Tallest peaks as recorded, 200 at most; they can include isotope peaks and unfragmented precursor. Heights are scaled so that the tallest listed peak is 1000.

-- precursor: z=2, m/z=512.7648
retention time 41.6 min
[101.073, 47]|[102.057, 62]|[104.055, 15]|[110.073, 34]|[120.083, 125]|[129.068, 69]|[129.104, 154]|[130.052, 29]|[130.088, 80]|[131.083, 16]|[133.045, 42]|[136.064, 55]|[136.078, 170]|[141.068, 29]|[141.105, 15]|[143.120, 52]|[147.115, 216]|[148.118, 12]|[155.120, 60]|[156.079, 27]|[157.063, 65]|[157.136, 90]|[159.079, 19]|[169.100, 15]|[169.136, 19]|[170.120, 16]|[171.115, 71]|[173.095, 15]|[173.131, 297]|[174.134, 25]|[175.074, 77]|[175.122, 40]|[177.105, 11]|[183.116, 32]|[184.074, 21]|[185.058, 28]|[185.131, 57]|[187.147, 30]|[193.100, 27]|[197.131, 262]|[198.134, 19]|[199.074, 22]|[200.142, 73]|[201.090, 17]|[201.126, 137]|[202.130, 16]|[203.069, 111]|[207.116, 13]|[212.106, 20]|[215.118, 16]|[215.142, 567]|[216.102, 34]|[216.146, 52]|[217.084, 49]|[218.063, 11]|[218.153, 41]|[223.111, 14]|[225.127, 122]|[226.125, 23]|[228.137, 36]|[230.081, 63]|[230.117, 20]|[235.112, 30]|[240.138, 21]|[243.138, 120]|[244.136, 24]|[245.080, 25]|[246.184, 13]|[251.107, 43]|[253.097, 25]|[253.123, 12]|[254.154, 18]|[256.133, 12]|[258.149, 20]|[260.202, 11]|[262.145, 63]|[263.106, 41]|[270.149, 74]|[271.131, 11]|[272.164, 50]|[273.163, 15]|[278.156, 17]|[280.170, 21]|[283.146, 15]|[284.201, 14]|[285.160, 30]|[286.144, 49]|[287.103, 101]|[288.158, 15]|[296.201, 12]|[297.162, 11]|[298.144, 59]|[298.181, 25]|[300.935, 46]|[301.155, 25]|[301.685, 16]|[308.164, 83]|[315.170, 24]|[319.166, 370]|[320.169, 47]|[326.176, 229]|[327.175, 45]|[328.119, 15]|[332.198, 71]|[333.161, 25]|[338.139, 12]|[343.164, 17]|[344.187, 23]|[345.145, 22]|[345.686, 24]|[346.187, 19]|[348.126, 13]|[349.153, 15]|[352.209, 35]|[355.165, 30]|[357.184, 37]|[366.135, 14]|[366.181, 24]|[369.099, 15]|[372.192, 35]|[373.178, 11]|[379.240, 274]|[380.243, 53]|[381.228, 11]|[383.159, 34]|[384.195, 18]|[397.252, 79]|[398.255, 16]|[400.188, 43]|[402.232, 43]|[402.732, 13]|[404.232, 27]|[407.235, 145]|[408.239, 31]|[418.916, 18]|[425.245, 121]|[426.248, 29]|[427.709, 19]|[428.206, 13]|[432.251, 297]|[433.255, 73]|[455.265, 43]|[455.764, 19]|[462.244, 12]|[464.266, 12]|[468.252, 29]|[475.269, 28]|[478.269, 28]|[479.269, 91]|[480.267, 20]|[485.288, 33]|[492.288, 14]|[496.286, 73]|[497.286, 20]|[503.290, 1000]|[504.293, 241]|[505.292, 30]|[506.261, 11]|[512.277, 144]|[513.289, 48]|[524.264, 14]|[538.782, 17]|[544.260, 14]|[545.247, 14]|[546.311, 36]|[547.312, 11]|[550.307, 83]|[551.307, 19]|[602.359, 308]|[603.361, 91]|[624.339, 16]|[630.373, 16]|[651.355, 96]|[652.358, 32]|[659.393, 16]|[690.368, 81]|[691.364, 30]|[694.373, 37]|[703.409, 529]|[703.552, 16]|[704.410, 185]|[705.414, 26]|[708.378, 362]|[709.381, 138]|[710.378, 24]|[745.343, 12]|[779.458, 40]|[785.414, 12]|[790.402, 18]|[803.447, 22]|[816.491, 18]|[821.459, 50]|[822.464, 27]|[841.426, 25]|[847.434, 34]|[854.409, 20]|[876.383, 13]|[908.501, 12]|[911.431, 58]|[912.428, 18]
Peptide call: LGC(cam)GLM(ox)VMK
Confidence: weak
Also possible: LGC(cam)GLMVM(ox)K (very weak)
Peak labels (top candidate): 104.055 is imm M | 130.088 is y1-NH3 | 143.120 is a2 | 147.115 is y1 | 148.118 is y1 isotope | 171.115 is b2 | 278.156 is y2 | 427.709 is y7++ | 428.206 is y7++ isotope | 524.264 is y4 | 694.373 is y6 | 854.409 is y7 | 911.431 is y8 | 912.428 is y8 isotope

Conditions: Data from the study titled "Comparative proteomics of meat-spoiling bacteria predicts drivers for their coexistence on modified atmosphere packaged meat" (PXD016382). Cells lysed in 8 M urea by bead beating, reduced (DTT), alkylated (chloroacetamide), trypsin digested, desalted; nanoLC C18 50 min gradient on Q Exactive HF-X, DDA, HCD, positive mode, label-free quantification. Conditions of this sample: material: bacterial cells; medium: meat simulation medium; time: exponential growth phase. Enzymatic digestion was performed using trypsin. Fragmentation was carried out by HCD, with Q Exactive HF-X as the instrument.